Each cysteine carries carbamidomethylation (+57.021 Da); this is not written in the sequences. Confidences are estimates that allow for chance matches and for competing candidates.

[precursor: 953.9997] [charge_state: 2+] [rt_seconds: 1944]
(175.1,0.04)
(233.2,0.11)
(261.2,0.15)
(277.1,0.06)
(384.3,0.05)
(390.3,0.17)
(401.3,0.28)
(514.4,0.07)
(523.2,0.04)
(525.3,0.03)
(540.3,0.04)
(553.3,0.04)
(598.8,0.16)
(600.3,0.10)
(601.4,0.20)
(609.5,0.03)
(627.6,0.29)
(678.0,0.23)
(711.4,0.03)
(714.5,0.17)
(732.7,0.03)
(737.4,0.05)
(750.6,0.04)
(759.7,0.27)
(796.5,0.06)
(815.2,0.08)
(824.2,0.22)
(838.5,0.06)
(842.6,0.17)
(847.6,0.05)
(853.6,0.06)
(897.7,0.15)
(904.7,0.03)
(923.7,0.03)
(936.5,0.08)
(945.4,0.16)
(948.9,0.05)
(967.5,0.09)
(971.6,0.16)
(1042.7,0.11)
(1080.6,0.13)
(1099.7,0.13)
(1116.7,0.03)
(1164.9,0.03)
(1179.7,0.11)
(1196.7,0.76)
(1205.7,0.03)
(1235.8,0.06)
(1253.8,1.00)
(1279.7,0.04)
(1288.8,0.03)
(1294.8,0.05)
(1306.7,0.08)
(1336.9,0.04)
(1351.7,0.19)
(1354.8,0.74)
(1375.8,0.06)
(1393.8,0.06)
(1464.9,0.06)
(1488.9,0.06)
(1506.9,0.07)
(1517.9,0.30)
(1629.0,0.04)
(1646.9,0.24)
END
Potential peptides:
  IFEYTGPGAEKLSIPER, firm, 99%
Modifications: none
Share of listed intensity explained: 83%
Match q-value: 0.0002
Observed mass: 1905.985 Da
Residues the ladder does not order: P15-E16
Fragment ions: 175.1 [y1] | 233.2 [a2] | 261.2 [b2] | 384.3 [y3-NH3] | 390.3 [b3] | 401.3 [y3] | 514.4 [y4] | 525.3 [a4] | 553.3 [b4] | 598.8 [y11++] | 601.4 [y5] | 627.6 [y12++] | 678.0 [y13++] | 711.4 [b6] | 714.5 [y6] | 759.7 [y14++] | 824.2 [y15++] | 842.6 [y7] | 847.6 [b8-H2O] | 897.7 [y16++] | 936.5 [b9] | 945.4 [prec-H2O++] | 971.6 [y8] | 1042.7 [y9] | 1099.7 [y10] | 1179.7 [y11-NH3] | 1196.7 [y11] | 1235.8 [y12-H2O] | 1253.8 [y12] | 1288.8 [b12-H2O] | 1306.7 [b12] | 1336.9 [y13-H2O] | 1354.8 [y13] | 1375.8 [b13-H2O] | 1393.8 [b13] | 1488.9 [b14-H2O] | 1506.9 [b14] | 1517.9 [y14] | 1629.0 [y15-H2O] | 1646.9 [y15]

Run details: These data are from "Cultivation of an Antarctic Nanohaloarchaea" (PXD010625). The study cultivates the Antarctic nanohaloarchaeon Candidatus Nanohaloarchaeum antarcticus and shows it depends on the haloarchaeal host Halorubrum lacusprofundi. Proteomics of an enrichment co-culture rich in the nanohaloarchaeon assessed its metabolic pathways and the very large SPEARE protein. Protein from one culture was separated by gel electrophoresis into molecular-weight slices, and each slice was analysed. Experimental condition: run type: fraction series; organism: Candidatus Nanohaloarchaeum antarcticus with Halorubrum lacusprofundi (enrichment co-culture); material: cells (whole cell protein extract); extract: SDS-PAGE gel slice, in-gel trypsin digest; fraction: gel slice 95-175 kDa. Digestion was done with trypsin. Mass spectrometer: Orbitrap Fusion Lumos. Fragment m/z values are accurate only to about 0.5.